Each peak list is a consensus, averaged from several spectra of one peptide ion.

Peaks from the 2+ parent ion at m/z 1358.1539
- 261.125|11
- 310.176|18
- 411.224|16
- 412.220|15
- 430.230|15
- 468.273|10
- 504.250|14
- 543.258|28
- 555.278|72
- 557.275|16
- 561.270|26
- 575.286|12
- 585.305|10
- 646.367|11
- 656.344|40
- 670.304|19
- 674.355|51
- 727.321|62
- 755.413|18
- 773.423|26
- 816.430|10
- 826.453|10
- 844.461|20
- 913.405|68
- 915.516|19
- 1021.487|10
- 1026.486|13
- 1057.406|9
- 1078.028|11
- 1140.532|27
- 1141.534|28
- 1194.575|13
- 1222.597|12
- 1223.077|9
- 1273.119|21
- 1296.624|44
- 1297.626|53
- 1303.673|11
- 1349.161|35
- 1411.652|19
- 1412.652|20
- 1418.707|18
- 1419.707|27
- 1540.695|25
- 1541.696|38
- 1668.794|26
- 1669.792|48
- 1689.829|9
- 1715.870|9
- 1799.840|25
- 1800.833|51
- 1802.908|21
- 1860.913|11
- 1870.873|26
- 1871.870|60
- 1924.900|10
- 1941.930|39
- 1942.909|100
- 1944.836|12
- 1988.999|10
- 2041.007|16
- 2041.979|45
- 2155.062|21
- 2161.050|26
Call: AVTGTMLVAAMKEDGVN(deam)IWGDGSTYK - secure, 99%
Mods: deamidation on N17 | Calculated mass: 2714.2932 Da | Bonds covered: 20 of 25 | Protein: Argininosuccinate synthase (argG, P0A6E4) | Species: Escherichia coli
Ions assigned: 310.176 (y2); 411.224 (y3); 555.278 (y5); 670.304 (y6); 727.321 (y7); 913.405 (y8); 1026.486 (y9); 1141.534 (y10); 1297.626 (y12); 1412.652 (y13); 1541.696 (y14); 1669.792 (y15); 1800.833 (y16); 1871.870 (y17); 1942.909 (y18); 2041.979 (y19); 1021.487 (y19++); 2155.062 (y20); 1078.028 (y20++); 1222.597 (y23++); 1273.119 (y24++); 430.230 (b5); 561.270 (b6); 674.355 (b7); 773.423 (b8); 844.461 (b9); 915.516 (b10); 1303.673 (b13); 1418.707 (b14); 1689.829 (b17); 1802.908 (b18); 1988.999 (b19); 2161.050 (b21); 1924.900 (y18-H2O); 412.220 (b5-H2O); 543.258 (b6-H2O); 656.344 (b7-H2O); 755.413 (b8-H2O); 826.453 (b9-H2O); 1194.575 (b24-H2O++); 646.367 (a7); 1349.161 (prec-H2O++); 1419.707 (b14 isotope)

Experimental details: The biological material was derived from Escherichia coli. Fragmentation by HCD.